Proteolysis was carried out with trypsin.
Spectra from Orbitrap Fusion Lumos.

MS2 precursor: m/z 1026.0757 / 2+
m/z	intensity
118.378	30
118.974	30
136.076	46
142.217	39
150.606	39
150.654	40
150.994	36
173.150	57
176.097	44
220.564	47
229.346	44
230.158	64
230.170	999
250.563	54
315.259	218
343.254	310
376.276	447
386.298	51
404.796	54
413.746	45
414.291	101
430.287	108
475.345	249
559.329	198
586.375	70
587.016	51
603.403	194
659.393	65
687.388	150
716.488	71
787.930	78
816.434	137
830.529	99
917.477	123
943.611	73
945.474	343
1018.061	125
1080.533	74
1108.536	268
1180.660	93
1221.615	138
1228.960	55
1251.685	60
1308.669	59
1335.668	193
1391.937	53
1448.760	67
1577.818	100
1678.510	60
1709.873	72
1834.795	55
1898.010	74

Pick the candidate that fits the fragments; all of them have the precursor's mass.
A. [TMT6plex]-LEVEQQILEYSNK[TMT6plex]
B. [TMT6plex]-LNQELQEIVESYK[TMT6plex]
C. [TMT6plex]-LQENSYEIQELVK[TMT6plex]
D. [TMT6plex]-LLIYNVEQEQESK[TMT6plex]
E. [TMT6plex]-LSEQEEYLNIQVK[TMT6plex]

Select E ([TMT6plex]-LSEQEEYLNIQVK[TMT6plex]). The matched b and y ions number 2 for A, 2 for B, 3 for C, 2 for D and 16 for E.

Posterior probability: 99%
Annotation: 136.076 -> immonium Y | 230.170 -> cleaved tag | 315.259 -> a1 | 343.254 -> b1 | 376.276 -> y1 | 430.287 -> b2 | 475.345 -> y2 | 559.329 -> b3 | 586.375 -> y3-NH3 | 603.403 -> y3 | 659.393 -> a4 | 687.388 -> b4 | 716.488 -> y4 | 816.434 -> b5 | 830.529 -> y5 | 917.477 -> a6 | 943.611 -> y6 | 945.474 -> b6 | 1108.536 -> b7 | 1221.615 -> b8 | 1335.668 -> b9 | 1448.760 -> b10